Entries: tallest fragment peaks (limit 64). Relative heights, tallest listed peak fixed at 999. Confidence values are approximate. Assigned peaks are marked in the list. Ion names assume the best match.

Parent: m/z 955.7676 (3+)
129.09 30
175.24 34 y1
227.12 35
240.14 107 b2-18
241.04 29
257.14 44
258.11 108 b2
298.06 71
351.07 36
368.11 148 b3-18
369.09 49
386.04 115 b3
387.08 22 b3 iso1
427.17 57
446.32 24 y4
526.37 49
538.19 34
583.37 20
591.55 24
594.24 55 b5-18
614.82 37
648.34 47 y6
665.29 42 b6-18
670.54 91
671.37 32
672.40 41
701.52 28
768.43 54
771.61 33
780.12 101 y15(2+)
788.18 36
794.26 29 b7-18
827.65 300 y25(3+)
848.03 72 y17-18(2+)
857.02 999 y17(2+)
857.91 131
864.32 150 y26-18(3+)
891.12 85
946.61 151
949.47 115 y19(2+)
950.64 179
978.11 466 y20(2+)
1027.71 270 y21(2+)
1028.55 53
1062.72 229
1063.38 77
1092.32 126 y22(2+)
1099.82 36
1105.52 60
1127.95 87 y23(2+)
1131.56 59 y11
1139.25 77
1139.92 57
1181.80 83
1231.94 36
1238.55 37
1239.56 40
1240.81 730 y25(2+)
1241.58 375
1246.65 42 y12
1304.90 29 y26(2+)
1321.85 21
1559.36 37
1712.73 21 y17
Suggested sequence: EQQPEAEVGGQPGPSQDSTSHASDTVAR, 0.99
PTMs: none; Elemental formula: C115H181N37O49; Calculated monoisotopic mass: 2864.2809 Da; Mass error: +0.0 ppm; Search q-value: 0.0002; From protein: Kinase non-catalytic C-lobe domain-containing protein 1 (Kndc1, Q0KK55); Residues: 1031-1058; Taxon: Mus musculus; Observed mass: 2864.281 Da

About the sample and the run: The material is from Mus musculus. The digestion used trypsin. The instrument was Orbitrap Fusion, and the fragmentation method was HCD. The fragment scans are low resolution (about ±0.5 m/z).